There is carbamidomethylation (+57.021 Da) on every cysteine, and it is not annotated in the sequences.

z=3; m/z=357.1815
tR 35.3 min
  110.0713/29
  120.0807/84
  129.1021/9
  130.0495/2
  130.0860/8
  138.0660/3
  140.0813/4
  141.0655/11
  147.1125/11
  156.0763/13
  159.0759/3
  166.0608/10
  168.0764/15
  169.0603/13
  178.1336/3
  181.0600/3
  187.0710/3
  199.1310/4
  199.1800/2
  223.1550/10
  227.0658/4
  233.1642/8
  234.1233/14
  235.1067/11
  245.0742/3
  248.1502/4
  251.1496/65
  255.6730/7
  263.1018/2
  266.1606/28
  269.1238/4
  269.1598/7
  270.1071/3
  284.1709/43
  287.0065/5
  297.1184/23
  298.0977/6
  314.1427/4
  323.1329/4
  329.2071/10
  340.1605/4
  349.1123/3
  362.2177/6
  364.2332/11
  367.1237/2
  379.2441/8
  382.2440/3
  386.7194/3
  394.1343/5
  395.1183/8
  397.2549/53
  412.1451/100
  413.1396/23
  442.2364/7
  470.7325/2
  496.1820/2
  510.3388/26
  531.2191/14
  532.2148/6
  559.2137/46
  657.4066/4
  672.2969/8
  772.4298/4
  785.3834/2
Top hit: [Gln->pyro-Glu]-QGEDFLLHK [0.99]
PTMs: cyclisation to pyroglutamate on the N-terminus | Mass error: -1.2 ppm | Matched intensity: 45% | Bonds covered: 7 of 8 | Order not fixed by the main ion series: Q1-G2
Peak annotations: 120.08 immonium F, 397.25 y3, 284.17 y2, 110.07 immonium H, 266.16 y2-H2O, 510.34 y4, 169.06 b2, 147.11 y1, 141.07 a2, 364.23 int. LLH, 329.21 y5 2+, 129.10 y1-H2O, 395.12 b4-H2O, 130.09 y1-NH3, 379.24 y3-H2O, 442.24 y7-H2O 2+, 255.67 y4 2+, 199.13 y3 2+, 657.41 y5, 772.43 y6, 270.11 a3, 386.72 y6 2+

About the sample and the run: Organism(s): Homo sapiens. Digested with trypsin. Tandem mass spectra were obtained by HCD.